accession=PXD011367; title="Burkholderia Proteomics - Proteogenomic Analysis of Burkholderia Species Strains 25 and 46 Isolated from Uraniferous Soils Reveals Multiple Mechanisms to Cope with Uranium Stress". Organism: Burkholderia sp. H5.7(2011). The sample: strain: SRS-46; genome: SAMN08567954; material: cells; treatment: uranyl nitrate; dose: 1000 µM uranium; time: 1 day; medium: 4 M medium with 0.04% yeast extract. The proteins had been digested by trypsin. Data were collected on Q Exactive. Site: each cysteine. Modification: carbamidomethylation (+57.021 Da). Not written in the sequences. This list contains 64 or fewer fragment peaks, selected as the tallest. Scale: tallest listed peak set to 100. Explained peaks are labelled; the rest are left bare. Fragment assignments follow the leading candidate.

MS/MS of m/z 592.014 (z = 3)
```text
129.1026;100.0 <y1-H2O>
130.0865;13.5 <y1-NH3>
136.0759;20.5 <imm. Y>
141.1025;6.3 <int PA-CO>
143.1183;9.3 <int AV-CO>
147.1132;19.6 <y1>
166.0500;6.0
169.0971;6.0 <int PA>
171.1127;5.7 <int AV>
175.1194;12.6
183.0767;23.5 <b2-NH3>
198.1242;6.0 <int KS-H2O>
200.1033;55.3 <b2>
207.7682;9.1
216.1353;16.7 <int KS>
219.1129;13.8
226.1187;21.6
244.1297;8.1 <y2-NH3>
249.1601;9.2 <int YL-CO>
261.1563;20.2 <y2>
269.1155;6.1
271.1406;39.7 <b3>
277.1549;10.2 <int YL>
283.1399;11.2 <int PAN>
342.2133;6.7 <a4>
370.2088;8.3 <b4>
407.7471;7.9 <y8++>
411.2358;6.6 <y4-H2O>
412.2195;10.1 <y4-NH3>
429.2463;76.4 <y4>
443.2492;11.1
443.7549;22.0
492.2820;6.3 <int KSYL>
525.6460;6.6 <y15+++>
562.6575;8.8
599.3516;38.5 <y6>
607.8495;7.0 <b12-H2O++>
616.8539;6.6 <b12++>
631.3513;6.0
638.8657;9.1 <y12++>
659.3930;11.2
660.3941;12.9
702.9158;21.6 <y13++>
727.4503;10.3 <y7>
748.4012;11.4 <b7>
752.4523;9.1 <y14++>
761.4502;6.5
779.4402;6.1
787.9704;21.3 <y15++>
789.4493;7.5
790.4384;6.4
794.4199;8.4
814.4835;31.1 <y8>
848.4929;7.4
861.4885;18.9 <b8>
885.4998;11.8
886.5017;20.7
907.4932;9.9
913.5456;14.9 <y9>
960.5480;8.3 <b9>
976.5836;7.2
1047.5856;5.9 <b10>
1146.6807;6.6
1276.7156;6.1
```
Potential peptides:
#1 AQAVKSYLVSKGIPANK (prob. 0.99)
Matched intensity: 75% | Observed mass: 1773.020 Da